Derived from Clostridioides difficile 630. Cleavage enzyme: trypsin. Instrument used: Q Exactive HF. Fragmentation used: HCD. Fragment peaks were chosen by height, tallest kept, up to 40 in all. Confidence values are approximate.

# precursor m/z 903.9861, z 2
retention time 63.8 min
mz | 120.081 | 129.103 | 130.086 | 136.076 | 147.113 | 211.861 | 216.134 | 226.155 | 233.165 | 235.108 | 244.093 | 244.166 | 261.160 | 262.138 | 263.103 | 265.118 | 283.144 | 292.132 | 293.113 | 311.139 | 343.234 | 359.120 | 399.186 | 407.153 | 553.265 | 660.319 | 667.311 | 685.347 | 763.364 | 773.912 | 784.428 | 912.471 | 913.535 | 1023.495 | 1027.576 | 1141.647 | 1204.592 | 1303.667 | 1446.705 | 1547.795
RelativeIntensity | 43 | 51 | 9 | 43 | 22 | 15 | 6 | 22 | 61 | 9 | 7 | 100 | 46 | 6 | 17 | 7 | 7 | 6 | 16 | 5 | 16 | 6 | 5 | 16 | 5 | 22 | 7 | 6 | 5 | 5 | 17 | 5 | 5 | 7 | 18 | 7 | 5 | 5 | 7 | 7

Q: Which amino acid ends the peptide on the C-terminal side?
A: K, that is, lysine.

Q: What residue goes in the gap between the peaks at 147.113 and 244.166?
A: The observed gap, 97.053, agrees with the residue mass of proline (P), 97.053.

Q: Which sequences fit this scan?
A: IFYENINEDVKVVPK [0.99]

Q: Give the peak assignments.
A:
ion	m/z
F immonium	120.081
y1-H2O+	129.103
y1-NH3+	130.086
Y immonium	136.076
y1+	147.113
y2-H2O+	226.155
a2+	233.165
int. EN	244.093
y2+	244.166
b2+	261.160
int. YE-CO	265.118
int. FY-CO	283.144
int. YE	293.113
int. FY	311.139
y3+	343.234
int. NED	359.120
b4+	553.265
b5+	667.311
b6-NH3+	763.364
y13++	773.912
y8+	913.535
y9+	1027.576

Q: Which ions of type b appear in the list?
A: b2, b4 and b5.

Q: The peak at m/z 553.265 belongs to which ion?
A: m/z 553.265 is assigned as b4+, that is, the first 4 residues (IFYE), charge 1+.